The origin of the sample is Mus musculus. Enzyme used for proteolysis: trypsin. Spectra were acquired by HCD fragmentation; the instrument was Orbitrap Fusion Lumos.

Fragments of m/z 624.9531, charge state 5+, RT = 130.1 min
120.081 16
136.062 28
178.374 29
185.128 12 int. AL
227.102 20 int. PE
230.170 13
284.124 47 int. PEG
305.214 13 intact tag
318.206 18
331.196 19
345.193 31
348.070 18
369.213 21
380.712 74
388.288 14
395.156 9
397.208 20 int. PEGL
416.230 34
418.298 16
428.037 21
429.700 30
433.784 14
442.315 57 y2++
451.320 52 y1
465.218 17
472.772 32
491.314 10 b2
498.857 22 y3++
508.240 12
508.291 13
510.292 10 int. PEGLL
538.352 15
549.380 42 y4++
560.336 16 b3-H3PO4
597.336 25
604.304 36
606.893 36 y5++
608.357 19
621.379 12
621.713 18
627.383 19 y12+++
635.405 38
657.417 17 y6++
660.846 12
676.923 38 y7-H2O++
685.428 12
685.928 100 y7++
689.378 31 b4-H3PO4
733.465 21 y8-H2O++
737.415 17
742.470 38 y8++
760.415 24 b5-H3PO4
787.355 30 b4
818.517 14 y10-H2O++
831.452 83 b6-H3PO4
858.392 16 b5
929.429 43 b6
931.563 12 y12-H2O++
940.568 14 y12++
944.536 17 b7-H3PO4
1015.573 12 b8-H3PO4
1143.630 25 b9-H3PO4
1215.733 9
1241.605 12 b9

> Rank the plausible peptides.
(tmtpro)-SVS(ph)EAALAQPEGLLGTDTLK(tmtpro)K(tmtpro), high